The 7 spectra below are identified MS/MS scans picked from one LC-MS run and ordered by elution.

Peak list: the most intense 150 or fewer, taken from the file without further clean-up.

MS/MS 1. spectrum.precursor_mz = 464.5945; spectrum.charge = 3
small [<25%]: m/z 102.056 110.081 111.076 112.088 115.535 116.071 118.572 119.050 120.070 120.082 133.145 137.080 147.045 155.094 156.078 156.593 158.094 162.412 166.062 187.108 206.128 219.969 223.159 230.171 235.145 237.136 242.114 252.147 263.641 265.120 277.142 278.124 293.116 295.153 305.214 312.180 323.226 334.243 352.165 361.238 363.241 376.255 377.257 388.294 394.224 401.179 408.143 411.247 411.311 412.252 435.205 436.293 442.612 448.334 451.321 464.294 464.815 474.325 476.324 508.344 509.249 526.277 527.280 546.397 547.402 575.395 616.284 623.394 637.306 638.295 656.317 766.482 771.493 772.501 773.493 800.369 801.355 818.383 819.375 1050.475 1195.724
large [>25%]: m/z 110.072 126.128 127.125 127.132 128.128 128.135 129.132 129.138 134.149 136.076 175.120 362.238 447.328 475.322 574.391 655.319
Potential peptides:
  (tmtpro)-GLVYEDVHR | secure
Neutral mass: 1390.762 Da
Fragment annotation:
m/z 136.076: Y immonium
m/z 475.322: b2
m/z 362.238: b1
m/z 128.135: reporter ion
m/z 127.132: reporter ion
m/z 129.132: reporter ion
m/z 128.128: reporter ion
m/z 126.128: reporter ion
m/z 129.138: reporter ion
m/z 134.149: reporter ion
m/z 574.391: b3
m/z 127.125: reporter ion
m/z 447.328: a2
m/z 110.072: H immonium
m/z 175.120: y1
m/z 655.319: y5
m/z 411.247: y3
m/z 526.277: y4
m/z 818.383: y6
m/z 312.180: y2
m/z 546.397: a3
m/z 102.056: E immonium
m/z 476.324: b2 isotope
m/z 295.153: y2-NH3
m/z 656.317: y5 isotope
m/z 305.214: intact tag
m/z 637.306: y5-H2O
m/z 265.120: int YE-CO
m/z 137.080: Y immonium isotope
m/z 412.252: y3 isotope
m/z 363.241: b1 isotope
m/z 237.136: int VH
m/z 408.143: int YED
m/z 575.395: b3 isotope
m/z 527.280: y4 isotope
m/z 133.145: reporter ion
m/z 293.116: int YE
m/z 352.165: int DVH
m/z 158.094: y1-NH3
m/z 394.224: y3-NH3
m/z 509.249: y4-NH3
m/z 156.593: y2^2+
m/z 801.355: y6-NH3
m/z 112.088: R-NH3 immonium
m/z 448.334: a2 isotope
m/z 638.295: y5-NH3
m/z 334.243: a1
m/z 800.369: y6-H2O
m/z 206.128: y3^2+
m/z 547.402: a3 isotope
m/z 263.641: y4^2+
m/z 401.179: y6-NH3^2+
m/z 111.076: H immonium isotope

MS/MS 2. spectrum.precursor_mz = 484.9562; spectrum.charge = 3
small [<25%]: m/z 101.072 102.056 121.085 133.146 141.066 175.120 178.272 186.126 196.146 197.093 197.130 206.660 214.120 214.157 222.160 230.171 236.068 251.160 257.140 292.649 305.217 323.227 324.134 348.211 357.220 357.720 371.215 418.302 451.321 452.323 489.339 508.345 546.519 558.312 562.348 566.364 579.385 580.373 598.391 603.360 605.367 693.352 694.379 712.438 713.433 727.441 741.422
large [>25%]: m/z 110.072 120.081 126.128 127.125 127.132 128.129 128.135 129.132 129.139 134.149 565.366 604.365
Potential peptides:
  (tmtpro)-LADHFGGK(tmtpro) | secure
Neutral mass: 1451.847 Da
Fragment annotation:
m/z 110.072: H immonium
m/z 126.128: reporter ion
m/z 129.132: reporter ion
m/z 604.365: b3
m/z 128.135: reporter ion
m/z 128.129: reporter ion
m/z 127.125: reporter ion
m/z 127.132: reporter ion
m/z 134.149: reporter ion
m/z 120.081: F immonium
m/z 129.139: reporter ion
m/z 565.366: y3
m/z 451.321: y1
m/z 605.367: b3 isotope
m/z 371.215: b4^2+
m/z 712.438: y4
m/z 418.302: b1
m/z 508.345: y2
m/z 489.339: b2
m/z 305.217: intact tag
m/z 713.433: a4
m/z 741.422: b4
m/z 452.323: y1 isotope
m/z 133.146: reporter ion
m/z 348.211: y4-NH3^2+
m/z 566.364: y3 isotope
m/z 324.134: int ADH
m/z 121.085: F immonium isotope

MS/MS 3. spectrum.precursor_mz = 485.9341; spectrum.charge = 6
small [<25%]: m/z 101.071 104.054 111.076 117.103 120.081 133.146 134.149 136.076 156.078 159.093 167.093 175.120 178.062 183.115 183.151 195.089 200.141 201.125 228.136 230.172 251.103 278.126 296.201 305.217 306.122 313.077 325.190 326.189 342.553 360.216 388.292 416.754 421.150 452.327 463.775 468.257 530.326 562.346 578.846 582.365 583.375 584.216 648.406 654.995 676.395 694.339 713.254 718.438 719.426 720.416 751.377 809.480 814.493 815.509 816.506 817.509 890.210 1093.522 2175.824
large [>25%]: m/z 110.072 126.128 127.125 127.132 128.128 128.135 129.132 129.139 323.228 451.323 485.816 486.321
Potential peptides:
  (tmtpro)-VQGHDYEAGGSVIHPLNLHMK(tmtpro) | probable
Neutral mass: 2909.561 Da
Fragment annotation:
m/z 110.072: H immonium
m/z 126.128: reporter ion
m/z 127.125: reporter ion
m/z 129.139: reporter ion
m/z 128.128: reporter ion
m/z 451.323: y1
m/z 128.135: reporter ion
m/z 129.132: reporter ion
m/z 127.132: reporter ion
m/z 134.149: reporter ion
m/z 582.365: y2
m/z 325.190: int PLN
m/z 136.076: Y immonium
m/z 719.426: y3
m/z 578.846: y7^2+
m/z 305.217: intact tag
m/z 360.216: y3^2+
m/z 104.054: M immonium
m/z 195.089: int GH
m/z 111.076: H immonium isotope
m/z 452.327: y1 isotope
m/z 530.326: y6^2+
m/z 228.136: int LN
m/z 101.071: Q immonium
m/z 694.339: b11-H2O^2+
m/z 416.754: y4^2+
m/z 167.093: int GH-CO
m/z 200.141: int LN-CO
m/z 133.146: reporter ion

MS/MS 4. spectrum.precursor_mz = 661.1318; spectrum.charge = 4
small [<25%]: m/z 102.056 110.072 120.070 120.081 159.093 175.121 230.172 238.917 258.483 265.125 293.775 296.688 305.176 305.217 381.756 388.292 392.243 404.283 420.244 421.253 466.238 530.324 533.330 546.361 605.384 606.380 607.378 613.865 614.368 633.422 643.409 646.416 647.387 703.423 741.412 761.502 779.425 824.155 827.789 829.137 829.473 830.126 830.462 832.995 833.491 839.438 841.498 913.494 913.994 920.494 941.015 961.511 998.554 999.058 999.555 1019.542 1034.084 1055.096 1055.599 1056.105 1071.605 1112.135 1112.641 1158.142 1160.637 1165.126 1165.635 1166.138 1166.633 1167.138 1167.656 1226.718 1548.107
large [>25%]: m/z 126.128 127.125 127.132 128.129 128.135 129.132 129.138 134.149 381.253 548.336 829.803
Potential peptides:
  (tmtpro)-DLLGEEGLQRPGPVDGK(tmtpro)PR | probable
Neutral mass: 2640.498 Da
Fragment annotation:
m/z 134.149: reporter ion
m/z 128.129: reporter ion
m/z 126.128: reporter ion
m/z 127.125: reporter ion
m/z 129.138: reporter ion
m/z 127.132: reporter ion
m/z 128.135: reporter ion
m/z 129.132: reporter ion
m/z 381.253: y4^2+
m/z 999.058: y16^2+ isotope
m/z 998.554: y16^2+
m/z 1055.599: y7-NH3
m/z 305.217: intact tag
m/z 613.865: y9^2+
m/z 381.756: y4^2+ isotope
m/z 999.555: y16^2+ 2nd isotope
m/z 761.502: y4
m/z 533.330: b2
m/z 420.244: b1
m/z 646.416: b3
m/z 1055.096: y17^2+
m/z 614.368: y9^2+ isotope
m/z 175.121: y1
m/z 1226.718: y9
m/z 703.423: b4
m/z 941.015: b15^2+
m/z 102.056: E immonium
m/z 961.511: b6
m/z 741.412: y18^3+
m/z 392.243: a1

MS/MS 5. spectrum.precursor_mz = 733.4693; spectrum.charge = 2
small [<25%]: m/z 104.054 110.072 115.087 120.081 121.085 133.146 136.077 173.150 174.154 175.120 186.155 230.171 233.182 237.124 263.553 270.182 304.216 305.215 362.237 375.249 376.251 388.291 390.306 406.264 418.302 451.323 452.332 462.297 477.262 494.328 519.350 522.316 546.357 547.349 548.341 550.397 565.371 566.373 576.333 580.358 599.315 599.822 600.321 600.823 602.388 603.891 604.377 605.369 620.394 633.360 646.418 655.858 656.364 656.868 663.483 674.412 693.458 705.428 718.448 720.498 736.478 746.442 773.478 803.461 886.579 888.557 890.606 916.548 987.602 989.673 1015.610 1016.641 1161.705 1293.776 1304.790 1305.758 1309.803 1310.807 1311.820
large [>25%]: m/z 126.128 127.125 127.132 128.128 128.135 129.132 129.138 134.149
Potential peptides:
  (tmtpro)-GDVGLGLVK(tmtpro) | secure
Neutral mass: 1464.924 Da
Fragment annotation:
m/z 126.128: reporter ion
m/z 127.125: reporter ion
m/z 128.128: reporter ion
m/z 129.132: reporter ion
m/z 127.132: reporter ion
m/z 134.149: reporter ion
m/z 129.138: reporter ion
m/z 128.135: reporter ion
m/z 451.323: y1
m/z 477.262: b2
m/z 803.461: b6
m/z 305.215: intact tag
m/z 916.548: b7
m/z 746.442: b5
m/z 633.360: b4
m/z 133.146: reporter ion
m/z 720.498: y4
m/z 576.333: b3
m/z 1015.610: b8
m/z 550.397: y2
m/z 718.448: a5
m/z 890.606: y6
m/z 548.341: a3
m/z 663.483: y3
m/z 989.673: y7
m/z 362.237: b1
m/z 888.557: a7
m/z 270.182: int VGL

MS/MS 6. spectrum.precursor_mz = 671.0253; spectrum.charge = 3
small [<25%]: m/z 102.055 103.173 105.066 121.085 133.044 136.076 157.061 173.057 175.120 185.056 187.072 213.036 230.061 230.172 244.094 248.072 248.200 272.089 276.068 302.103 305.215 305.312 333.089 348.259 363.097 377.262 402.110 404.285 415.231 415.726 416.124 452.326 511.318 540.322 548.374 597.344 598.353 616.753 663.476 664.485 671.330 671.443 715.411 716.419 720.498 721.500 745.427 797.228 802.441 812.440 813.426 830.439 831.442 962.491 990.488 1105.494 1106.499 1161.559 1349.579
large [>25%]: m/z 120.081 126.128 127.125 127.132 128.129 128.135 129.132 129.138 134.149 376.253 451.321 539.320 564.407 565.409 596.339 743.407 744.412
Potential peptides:
  (tmtpro)-AYGFSC(cam)DGEGVLK(tmtpro) | secure
Neutral mass: 2010.054 Da
Fragment annotation:
m/z 129.138: reporter ion
m/z 134.149: reporter ion
m/z 564.407: y2
m/z 126.128: reporter ion
m/z 128.135: reporter ion
m/z 128.129: reporter ion
m/z 127.132: reporter ion
m/z 127.125: reporter ion
m/z 129.132: reporter ion
m/z 596.339: b3
m/z 451.321: y1
m/z 743.407: b4
m/z 120.081: F immonium
m/z 376.253: b1
m/z 539.320: b2
m/z 744.412: b4 isotope
m/z 565.409: y2 isotope
m/z 715.411: a4
m/z 133.044: C(cam) immonium
m/z 830.439: b5
m/z 720.498: y4
m/z 597.344: b3 isotope
m/z 831.442: b5 isotope
m/z 305.215: intact tag
m/z 187.072: int GE
m/z 348.259: a1
m/z 452.326: y1 isotope
m/z 716.419: a4 isotope
m/z 276.068: int C(cam)D
m/z 333.089: int C(cam)DG
m/z 136.076: Y immonium
m/z 721.500: y4 isotope
m/z 248.072: int SC(cam)
m/z 102.055: E immonium
m/z 244.094: int GEG
m/z 540.322: b2 isotope
m/z 802.441: a5
m/z 363.097: int SC(cam)D
m/z 1105.494: b7
m/z 121.085: F immonium isotope
m/z 173.057: int DG
m/z 663.476: y3
m/z 598.353: b3 2nd isotope
m/z 664.485: y3 isotope
m/z 511.318: a2
m/z 230.061: int SC(cam)-H2O

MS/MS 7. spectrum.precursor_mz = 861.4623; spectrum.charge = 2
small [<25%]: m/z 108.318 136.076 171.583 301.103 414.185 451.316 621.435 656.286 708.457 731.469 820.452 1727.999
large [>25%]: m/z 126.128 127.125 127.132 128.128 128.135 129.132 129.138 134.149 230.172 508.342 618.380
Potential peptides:
  (tmtpro)-QYNC(cam)SGSLGK(tmtpro) | probable
Neutral mass: 1720.910 Da
Fragment annotation:
m/z 128.128: reporter ion
m/z 129.138: reporter ion
m/z 126.128: reporter ion
m/z 129.132: reporter ion
m/z 128.135: reporter ion
m/z 127.132: reporter ion
m/z 127.125: reporter ion
m/z 134.149: reporter ion
m/z 508.342: y2
m/z 136.076: Y immonium
m/z 451.316: y1
m/z 708.457: y4
m/z 621.435: y3

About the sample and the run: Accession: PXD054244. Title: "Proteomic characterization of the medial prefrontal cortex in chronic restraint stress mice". The sample is from Mus musculus. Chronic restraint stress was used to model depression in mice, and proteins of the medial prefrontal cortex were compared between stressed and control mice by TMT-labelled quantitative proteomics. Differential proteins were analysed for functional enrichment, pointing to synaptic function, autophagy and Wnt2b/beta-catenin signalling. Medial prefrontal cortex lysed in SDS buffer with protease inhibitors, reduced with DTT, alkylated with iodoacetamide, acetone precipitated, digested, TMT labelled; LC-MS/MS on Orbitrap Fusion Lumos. Experimental condition: material: medial prefrontal cortex. The protease here was trypsin. The instrument used was Orbitrap Fusion Lumos.